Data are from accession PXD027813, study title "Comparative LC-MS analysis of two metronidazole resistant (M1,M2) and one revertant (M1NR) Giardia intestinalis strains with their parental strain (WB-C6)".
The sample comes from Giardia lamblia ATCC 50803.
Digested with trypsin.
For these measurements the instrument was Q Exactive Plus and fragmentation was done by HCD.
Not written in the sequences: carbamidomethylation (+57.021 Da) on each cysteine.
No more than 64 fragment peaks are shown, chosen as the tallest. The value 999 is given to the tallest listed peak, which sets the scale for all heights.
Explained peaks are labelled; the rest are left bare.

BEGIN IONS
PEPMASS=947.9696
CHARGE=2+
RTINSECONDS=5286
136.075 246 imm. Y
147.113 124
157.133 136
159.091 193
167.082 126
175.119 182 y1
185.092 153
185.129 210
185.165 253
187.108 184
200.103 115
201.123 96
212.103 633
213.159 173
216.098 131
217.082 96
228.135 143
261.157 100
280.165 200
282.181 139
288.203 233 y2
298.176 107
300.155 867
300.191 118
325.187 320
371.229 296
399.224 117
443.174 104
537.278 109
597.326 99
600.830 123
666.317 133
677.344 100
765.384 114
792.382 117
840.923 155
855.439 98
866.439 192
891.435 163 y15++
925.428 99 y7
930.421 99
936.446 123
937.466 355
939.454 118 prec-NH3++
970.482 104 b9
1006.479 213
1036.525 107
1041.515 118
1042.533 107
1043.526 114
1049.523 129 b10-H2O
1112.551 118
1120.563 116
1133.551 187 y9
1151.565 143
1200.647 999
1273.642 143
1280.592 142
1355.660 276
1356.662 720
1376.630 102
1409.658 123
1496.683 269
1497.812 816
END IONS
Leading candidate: ITAYEALAHPFYDDLR (tentative, 60%)
Probably mixed in: IADVPSIPLVVDTDNVTK, 2+, precursor 948.52. Ions: y1 147.11, b2 185.13, b3 300.16, b4 399.22, y6 677.34, y11 1200.65, y14 1497.81